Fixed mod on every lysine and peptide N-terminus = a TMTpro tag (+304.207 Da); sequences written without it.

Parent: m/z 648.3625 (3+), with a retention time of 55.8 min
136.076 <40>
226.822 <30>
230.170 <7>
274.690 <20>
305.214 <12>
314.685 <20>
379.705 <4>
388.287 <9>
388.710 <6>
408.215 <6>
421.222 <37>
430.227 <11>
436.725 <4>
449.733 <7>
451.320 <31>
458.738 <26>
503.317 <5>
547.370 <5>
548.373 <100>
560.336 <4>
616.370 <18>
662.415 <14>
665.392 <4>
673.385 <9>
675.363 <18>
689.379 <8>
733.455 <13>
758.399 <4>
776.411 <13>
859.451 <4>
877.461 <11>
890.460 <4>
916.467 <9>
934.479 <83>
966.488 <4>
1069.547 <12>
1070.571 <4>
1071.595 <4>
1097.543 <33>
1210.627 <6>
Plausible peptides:
* PTGDTTGYLANPK | 0.99
Modified residues: only the fixed ones; Formula: C74[13C]14H141N17[15N]4O27; Intensity explained: 66%; Backbone bonds with an ion: 11 of 12; Measured neutral mass: 1942.066 Da; Residues the ladder does not order: P1-T2
Marked peaks:
  548.373 y2
  934.479 b7
  136.076 Imm-Y
  1097.543 b8
  451.320 y1
  274.690 y2^2+
  675.363 b4
  662.415 y3
  733.455 y4
  776.411 b5
  305.214 whole tag
  1069.547 a8
  877.461 b6
  916.467 b7-H2O
  1210.627 b9
  503.317 b2
  859.451 b6-H2O
  560.336 b3
  758.399 b5-H2O

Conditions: Proteins were subjected to digestion with trypsin. MS instrument: Orbitrap Fusion Lumos.